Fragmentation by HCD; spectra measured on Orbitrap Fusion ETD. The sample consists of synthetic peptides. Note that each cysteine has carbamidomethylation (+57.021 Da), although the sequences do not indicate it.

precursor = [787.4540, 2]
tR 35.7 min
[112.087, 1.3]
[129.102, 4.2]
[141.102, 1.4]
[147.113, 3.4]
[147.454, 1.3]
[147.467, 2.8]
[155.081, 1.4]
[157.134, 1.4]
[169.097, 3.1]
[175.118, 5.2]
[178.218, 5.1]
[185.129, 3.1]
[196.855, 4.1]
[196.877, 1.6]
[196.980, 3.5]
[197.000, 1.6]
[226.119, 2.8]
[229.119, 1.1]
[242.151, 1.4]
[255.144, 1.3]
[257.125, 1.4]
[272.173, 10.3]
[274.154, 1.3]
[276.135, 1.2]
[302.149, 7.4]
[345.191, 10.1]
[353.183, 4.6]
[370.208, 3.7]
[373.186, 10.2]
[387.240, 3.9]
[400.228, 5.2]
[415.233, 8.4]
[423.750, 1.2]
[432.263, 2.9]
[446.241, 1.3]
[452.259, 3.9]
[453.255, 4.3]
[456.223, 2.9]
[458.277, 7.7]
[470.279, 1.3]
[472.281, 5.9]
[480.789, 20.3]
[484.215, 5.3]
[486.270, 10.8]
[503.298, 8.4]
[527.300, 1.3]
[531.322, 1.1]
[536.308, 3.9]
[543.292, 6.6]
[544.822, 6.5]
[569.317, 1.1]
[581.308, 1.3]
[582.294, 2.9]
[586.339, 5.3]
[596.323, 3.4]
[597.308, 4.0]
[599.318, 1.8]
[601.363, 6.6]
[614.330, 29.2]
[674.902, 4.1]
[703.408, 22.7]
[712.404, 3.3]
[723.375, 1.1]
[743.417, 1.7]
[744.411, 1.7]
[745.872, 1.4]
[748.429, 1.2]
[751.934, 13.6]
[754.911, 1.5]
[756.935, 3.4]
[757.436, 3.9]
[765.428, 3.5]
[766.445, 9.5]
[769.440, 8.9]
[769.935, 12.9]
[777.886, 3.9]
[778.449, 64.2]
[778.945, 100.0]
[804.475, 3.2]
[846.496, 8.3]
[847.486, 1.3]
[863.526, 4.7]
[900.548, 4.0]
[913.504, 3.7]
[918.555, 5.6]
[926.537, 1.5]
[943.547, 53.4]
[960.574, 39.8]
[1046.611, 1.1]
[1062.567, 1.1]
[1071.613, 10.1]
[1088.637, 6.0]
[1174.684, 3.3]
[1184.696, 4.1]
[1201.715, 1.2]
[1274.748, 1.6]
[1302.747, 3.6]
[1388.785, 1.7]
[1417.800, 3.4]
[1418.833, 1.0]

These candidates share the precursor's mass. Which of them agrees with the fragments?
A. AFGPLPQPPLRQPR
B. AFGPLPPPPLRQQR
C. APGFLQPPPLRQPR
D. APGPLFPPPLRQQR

Answer: C

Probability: 0.99
Fragment ions:
112.087 → Imm-R-NH3
141.102 → a2
155.081 → internal PG
169.097 → b2
175.118 → y1
226.119 → b3
242.151 → internal LQ
255.144 → y2-NH3
272.173 → y2
302.149 → internal PGF
345.191 → a4
373.186 → b4
400.228 → y3
415.233 → internal PGFL
423.750 → y7-NH3^2
432.263 → y7^2
446.241 → internal GFLQ
458.277 → a5
472.281 → y8-NH3^2
480.789 → y8^2
486.270 → b5
536.308 → y9-NH3^2
543.292 → internal PGFLQ
544.822 → y9^2
586.339 → a6
596.323 → b6-H2O
597.308 → b6-NH3
601.363 → y10^2
614.330 → b6
674.902 → y11^2
703.408 → y12^2
743.417 → y13-NH3^2
751.934 → y13^2
778.449 → precursor-H2O^2
778.945 → precursor-NH3^2
846.496 → y7-NH3
847.486 → y7-NH3 M+1
863.526 → y7
943.547 → y8-NH3
960.574 → y8
1071.613 → y9-NH3
1088.637 → y9
1174.684 → b11
1184.696 → y10-NH3
1201.715 → y10
1274.748 → a12
1302.747 → b12
1388.785 → y12-NH3